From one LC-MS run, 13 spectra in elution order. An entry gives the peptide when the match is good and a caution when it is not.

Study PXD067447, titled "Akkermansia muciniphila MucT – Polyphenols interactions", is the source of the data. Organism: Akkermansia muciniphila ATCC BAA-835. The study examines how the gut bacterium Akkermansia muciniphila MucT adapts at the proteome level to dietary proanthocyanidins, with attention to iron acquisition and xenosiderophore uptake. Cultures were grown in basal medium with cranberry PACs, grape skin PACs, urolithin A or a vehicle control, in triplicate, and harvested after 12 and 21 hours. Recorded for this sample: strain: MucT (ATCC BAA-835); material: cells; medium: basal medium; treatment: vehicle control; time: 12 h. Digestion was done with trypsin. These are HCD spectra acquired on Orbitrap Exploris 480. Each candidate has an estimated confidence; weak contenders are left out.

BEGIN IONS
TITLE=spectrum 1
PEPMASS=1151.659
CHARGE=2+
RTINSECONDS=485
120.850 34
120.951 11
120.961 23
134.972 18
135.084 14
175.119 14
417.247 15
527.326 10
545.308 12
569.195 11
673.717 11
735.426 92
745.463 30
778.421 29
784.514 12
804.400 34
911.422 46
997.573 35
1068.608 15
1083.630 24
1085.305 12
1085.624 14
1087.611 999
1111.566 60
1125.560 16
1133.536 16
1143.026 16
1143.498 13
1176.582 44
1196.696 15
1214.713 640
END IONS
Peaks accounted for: none
Putative peptide: unidentified

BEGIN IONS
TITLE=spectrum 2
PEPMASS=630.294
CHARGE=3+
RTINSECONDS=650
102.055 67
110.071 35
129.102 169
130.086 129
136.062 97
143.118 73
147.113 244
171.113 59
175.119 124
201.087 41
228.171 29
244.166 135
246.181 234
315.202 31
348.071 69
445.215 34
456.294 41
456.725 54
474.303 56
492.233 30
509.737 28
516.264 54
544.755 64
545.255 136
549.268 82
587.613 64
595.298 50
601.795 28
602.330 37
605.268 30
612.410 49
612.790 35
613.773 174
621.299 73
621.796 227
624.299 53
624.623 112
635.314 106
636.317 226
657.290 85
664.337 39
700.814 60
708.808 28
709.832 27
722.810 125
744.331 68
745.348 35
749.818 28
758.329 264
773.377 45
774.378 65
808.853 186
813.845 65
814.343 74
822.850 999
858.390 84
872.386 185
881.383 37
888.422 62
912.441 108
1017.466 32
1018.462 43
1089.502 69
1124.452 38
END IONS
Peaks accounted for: none
Putative peptide: no confident match

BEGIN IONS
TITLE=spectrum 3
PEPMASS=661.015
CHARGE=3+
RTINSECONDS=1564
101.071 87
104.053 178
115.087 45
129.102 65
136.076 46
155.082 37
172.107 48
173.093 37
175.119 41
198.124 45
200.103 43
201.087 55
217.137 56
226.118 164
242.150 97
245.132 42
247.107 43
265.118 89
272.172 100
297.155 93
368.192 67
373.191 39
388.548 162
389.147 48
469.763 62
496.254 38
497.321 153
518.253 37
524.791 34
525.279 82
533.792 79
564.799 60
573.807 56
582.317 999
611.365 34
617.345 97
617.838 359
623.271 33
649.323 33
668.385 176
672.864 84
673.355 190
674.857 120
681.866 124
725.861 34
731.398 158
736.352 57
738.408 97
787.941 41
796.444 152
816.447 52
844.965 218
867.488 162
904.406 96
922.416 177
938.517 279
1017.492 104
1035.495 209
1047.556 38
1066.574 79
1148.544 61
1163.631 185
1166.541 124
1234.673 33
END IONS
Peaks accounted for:
175.12 y1
617.35 y11++
674.86 y12++
731.40 y13++
787.94 y14++
816.45 y15++
844.97 y16++
389.15 b4-H2O
265.12 a2
101.07 Imm-Q
136.08 Imm-Y
Putative peptide: EYGGLLDNRSFGGAQLKR
Estimated probability: 90%
Modified residues: none; Theoretical neutral mass: 1980.0177 Da; Source protein: succinate dehydrogenase (Amuc_0985, B2UQS9); Position in protein: 145-162
Probably co-isolated: EAVSKDYEIMLQAPQAAQGNPKPR (4+, m/z 661.09): b2 201.09, y2 272.17, y4 497.32, y5 611.37, y6 668.39, y7 796.44, b8 922.42, y9 938.52, b9 1035.50, y10 1066.57, y11 1163.63, b10 1166.54

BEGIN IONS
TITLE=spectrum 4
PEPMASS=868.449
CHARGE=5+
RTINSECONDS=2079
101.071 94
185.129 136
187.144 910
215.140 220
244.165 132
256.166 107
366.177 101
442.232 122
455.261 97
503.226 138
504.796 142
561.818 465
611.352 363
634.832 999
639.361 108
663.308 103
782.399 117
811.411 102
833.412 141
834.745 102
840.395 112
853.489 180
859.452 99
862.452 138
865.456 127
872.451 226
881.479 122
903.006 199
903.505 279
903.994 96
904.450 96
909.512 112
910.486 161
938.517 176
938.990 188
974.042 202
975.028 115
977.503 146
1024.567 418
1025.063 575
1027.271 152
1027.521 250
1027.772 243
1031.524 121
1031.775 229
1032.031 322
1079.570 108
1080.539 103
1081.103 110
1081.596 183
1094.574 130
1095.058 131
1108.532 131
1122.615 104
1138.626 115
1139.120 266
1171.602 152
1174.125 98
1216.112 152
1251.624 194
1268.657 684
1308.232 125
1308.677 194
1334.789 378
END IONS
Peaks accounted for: none
Putative peptide: unassigned

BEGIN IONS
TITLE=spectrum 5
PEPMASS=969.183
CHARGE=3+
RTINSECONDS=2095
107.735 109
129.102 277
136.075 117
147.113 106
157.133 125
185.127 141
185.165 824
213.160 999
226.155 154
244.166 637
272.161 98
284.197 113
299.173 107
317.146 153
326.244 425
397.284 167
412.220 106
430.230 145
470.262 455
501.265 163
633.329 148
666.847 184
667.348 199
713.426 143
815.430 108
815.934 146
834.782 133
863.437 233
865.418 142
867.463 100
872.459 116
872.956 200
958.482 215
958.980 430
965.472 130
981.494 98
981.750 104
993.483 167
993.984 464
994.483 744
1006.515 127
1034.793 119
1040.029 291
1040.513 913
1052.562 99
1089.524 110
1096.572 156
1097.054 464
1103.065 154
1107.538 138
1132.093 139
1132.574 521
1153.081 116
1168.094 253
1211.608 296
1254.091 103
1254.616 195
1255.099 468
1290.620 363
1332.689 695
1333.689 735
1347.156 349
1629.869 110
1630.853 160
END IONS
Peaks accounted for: none
Putative peptide: no confident match

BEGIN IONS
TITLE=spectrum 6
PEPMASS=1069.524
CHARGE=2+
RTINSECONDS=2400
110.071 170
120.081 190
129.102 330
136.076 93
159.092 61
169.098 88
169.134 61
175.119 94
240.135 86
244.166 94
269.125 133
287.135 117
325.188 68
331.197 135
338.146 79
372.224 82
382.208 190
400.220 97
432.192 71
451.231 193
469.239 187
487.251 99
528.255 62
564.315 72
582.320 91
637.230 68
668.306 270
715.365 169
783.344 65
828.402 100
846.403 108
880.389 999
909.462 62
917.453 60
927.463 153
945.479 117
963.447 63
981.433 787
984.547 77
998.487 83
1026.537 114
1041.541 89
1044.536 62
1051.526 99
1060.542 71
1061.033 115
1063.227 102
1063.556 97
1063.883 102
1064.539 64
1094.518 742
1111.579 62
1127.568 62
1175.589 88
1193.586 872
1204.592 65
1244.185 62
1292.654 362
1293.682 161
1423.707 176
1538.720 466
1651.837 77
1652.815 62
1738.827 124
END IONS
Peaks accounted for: none
Putative peptide: unidentified

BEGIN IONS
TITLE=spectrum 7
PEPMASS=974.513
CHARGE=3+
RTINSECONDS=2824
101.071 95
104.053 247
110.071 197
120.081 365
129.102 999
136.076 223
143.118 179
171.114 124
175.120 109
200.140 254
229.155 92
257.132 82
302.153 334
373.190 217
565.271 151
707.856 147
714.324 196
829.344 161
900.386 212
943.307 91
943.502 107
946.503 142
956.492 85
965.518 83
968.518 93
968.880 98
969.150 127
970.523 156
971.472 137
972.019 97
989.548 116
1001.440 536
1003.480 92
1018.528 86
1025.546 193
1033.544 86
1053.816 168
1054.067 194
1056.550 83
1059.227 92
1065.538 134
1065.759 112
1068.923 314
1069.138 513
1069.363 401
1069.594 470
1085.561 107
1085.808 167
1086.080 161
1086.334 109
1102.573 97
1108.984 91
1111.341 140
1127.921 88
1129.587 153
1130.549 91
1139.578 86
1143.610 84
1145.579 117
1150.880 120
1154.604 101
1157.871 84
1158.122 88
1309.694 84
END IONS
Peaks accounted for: none
Putative peptide: unidentified

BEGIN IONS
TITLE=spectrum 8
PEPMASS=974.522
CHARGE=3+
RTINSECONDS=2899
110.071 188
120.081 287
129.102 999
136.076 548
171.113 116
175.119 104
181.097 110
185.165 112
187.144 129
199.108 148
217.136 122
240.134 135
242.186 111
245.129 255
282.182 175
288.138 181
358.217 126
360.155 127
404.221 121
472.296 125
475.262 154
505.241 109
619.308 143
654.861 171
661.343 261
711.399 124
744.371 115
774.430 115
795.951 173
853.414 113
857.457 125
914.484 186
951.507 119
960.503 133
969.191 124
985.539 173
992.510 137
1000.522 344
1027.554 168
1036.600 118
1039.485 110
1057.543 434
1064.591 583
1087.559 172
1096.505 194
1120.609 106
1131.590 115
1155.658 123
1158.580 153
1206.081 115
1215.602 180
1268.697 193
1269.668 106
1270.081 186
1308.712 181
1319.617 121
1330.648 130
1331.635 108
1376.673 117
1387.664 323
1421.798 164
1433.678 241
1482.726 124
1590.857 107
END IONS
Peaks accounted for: none
Putative peptide: none found

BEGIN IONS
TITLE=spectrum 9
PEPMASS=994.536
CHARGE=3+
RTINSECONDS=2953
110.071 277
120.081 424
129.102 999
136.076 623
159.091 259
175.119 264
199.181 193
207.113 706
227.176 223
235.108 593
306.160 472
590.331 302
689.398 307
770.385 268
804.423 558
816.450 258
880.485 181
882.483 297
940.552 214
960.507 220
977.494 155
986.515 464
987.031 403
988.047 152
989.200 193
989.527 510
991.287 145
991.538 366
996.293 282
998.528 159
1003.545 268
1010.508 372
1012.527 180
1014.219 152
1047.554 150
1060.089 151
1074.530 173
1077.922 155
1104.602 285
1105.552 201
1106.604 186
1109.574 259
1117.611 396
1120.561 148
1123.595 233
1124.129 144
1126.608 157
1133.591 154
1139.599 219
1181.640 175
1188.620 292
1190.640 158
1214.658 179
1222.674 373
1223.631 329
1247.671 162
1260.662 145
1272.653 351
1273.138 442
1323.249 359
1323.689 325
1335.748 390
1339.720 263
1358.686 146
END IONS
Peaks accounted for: none
Putative peptide: unidentified

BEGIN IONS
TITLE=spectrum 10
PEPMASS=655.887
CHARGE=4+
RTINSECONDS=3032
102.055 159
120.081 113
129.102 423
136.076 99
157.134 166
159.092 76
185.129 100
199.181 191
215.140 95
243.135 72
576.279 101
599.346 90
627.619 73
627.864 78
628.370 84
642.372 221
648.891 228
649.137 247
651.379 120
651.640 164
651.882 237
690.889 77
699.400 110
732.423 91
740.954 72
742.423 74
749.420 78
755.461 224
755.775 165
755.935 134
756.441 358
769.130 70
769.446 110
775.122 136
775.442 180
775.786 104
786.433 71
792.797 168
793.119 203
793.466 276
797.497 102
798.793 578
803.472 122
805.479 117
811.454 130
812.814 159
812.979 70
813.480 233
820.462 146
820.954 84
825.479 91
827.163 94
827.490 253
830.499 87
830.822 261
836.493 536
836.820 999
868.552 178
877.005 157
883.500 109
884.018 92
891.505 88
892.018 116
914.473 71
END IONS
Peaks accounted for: none
Putative peptide: none found

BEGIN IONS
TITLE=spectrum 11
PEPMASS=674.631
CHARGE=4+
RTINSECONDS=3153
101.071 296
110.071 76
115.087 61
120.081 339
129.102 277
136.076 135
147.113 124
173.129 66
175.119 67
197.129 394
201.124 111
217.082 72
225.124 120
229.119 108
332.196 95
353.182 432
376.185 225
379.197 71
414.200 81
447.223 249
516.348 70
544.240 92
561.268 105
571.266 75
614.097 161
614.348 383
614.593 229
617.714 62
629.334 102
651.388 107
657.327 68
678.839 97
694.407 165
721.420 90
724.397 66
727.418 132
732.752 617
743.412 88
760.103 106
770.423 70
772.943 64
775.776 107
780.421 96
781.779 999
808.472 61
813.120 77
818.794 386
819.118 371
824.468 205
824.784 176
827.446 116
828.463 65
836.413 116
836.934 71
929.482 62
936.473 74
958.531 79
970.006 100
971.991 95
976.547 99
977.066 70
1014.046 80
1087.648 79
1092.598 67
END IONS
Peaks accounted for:
147.11 y1
516.35 y5
617.71 y17+++
651.39 y18+++
694.41 y19+++
732.75 y20+++
781.78 y21+++
824.47 y22+++
225.12 b2
353.18 b3
827.45 b14++
970.01 b17++
129.10 y1-H2O
197.13 a2
414.20 internal GVEQ
101.07 Imm-Q
120.08 Imm-F
Putative peptide: [Gln->pyro-Glu]-QIQFDETARQALLRGVEQIAKAVK
Estimated probability: 90%
Modified residues: cyclisation to pyroglutamate on the N-terminus; Theoretical neutral mass: 2694.4817 Da; Source protein: Chaperonin GroEL (groEL, B2UKV8); Position in protein: 4-27

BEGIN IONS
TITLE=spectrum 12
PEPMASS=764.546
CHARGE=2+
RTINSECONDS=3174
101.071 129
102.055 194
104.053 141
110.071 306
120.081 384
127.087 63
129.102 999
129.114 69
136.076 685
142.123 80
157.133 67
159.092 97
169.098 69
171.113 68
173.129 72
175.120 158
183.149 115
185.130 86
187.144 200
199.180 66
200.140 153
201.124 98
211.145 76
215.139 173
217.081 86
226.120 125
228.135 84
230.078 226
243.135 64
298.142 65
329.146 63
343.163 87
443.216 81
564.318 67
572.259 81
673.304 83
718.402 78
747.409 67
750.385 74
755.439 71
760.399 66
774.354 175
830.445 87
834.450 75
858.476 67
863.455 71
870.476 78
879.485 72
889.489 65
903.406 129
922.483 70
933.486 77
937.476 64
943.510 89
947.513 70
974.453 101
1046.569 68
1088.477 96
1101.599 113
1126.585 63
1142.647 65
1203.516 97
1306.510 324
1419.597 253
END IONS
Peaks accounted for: none
Putative peptide: no peptide assigned

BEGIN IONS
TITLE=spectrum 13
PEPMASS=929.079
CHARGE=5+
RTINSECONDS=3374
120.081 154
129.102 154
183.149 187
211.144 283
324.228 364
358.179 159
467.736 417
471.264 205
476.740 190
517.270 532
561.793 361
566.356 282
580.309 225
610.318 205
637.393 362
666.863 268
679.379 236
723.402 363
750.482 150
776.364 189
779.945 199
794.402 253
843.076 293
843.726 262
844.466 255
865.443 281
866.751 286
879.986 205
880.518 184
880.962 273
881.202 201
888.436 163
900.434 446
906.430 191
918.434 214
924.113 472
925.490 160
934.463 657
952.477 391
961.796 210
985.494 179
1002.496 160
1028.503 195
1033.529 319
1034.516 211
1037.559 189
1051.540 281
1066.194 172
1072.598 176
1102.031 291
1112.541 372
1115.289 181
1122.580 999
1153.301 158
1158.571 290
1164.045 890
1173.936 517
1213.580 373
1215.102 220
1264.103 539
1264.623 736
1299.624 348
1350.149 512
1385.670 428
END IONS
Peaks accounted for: none
Putative peptide: unidentified